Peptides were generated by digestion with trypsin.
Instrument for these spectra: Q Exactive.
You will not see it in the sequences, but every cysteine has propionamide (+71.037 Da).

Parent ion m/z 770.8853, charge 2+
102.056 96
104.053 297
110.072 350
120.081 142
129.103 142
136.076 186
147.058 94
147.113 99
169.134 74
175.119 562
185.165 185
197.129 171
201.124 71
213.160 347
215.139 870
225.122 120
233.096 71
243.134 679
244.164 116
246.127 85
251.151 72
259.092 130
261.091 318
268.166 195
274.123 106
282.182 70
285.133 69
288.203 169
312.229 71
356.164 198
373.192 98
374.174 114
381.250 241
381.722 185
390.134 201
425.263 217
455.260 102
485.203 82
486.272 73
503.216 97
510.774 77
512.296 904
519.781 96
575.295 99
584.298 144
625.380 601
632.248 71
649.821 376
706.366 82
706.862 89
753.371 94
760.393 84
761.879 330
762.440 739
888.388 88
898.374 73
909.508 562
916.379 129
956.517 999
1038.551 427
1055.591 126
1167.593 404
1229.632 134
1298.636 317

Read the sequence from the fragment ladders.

The 2+ precursor ion, m/z 770.8853, has neutral mass 1539.756 Da.

Reading from the C-terminal end, the y series starts at water plus a proton (19.018):
y1 175.119: +156.101 = R
y2 288.203: +113.084 = L/I
y3 425.263: +137.060 = H
y4 512.296: +87.033 = S
y5 625.380: +113.084 = L/I
y6 762.440: +137.060 = H
y7 909.508: +147.068 = F
y8 1038.551: +129.043 = E
y9 1167.593: +129.042 = E
y10 1298.636: +131.043 = M
Mass difference, last y ion to MH+: 242.13 = tentatively E + L/I, or K + N, order unknown

Series: b; read from: N-terminus; start: a proton (1.007):
b2 243.134: +242.127 = tentatively E + L/I, or K + N, order unknown
b3 374.174: +131.040 = M
b4 503.216: +129.042 = E
b(n) 916.379: +413.163 = an open gap

Reading, N- to C-terminus: [242.127]MEEFHLSHLR (unresolved stretches are given as masses). Each L may be isoleucine.

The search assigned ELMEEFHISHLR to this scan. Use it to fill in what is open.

242.127: EL, 242.127 by calculation
Calculated mass 1539.750 Da; observed 1539.756 Da.

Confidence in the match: very high
Fragment assignments:
* 175.119 = y1
* 288.203 = y2
* 425.263 = y3
* 512.296 = y4
* 625.380 = y5
* 762.440 = y6
* 381.722 = y6^2+
* 909.508 = y7
* 455.260 = y7^2+
* 1038.551 = y8
* 519.781 = y8^2+
* 1167.593 = y9
* 584.298 = y9^2+
* 1298.636 = y10
* 649.821 = y10^2+
* 706.366 = y11^2+
* 243.134 = b2
* 374.174 = b3
* 503.216 = b4
* 916.379 = b7
* 510.774 = y8-H2O^2+
* 575.295 = y9-H2O^2+
* 225.122 = b2-H2O
* 356.164 = b3-H2O
* 485.203 = b4-H2O
* 898.374 = b7-H2O
* 102.056 = a1
* 215.139 = a2
* 761.879 = precursor-H2O^2+
* 201.124 = IS internal
* 233.096 = ME-CO internal
* 251.151 = HI internal
* 259.092 = EE internal
* 261.091 = ME internal
* 285.133 = FH internal
* 390.134 = MEE internal
* 104.053 = M immonium
* 110.072 = H immonium
* 120.081 = F immonium
* 706.862 = y11^2+ isotope
Likely co-fragmented peptide: VLVCVPVGATQVER [z=2] - b2 213.160, b3 312.229, y7 760.393, y9 956.517, y10 1055.591, y11 1229.632